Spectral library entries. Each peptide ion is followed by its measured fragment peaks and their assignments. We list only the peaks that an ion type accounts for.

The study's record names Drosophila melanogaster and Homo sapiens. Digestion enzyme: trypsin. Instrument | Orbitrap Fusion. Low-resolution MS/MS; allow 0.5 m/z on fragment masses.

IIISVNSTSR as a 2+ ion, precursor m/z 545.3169
- [199.40] 69.7 "a2"
- [227.36] 47.3 "b2"
- [340.39] 3.4 "b3"
- [363.30] 2.1 "y3"
- [409.35] 3.6 "b4-H2O"
- [450.34] 4.6 "y4"
- [564.35] 18.7 "y5"
- [565.30] 3.8 "y5 iso1"
- [663.40] 14.8 "y6"
- [664.36] 4.1 "y6 iso1"
- [733.39] 2.6 "y7-NH3"
- [750.36] 57.5 "y7"
- [751.29] 18.7 "y7 iso1"
- [863.39] 100.0 "y8"
- [864.29] 39.6 "y8 iso1"
Confidence: very strong, 99%

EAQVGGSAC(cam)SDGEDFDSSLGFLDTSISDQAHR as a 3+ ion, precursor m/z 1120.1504
- [120.06] 35.4 "imm F"
- [175.08] 34.3 "y1"
- [311.09] 97.7 "b3-H2O"
- [312.05] 34.7 "y2"
- [329.05] 100.0 "b3"
- [357.05] 17.5 "y6²⁺"
- [383.09] 19.2 "y3"
- [400.10] 16.7 "a4"
- [428.06] 26.4 "b4"
- [467.13] 18.0 "b5-H2O"
- [511.19] 30.2 "y4"
- [542.10] 19.7 "b6"
- [713.12] 45.4 "y6"
- [714.23] 25.1 "y6 iso1"
- [813.46] 21.3 "b16²⁺"
- [913.35] 17.7 "y8"
- [924.98] 22.8 "y17²⁺"
- [956.69] 22.7 "b19²⁺"
- [1014.35] 37.8 "y9"
- [1015.30] 20.1 "y9 iso1"
- [1129.35] 34.9 "y10"
- [1148.96] 21.2 "y21²⁺"
- [1242.49] 20.5 "y11"
Confidence: very strong, 99%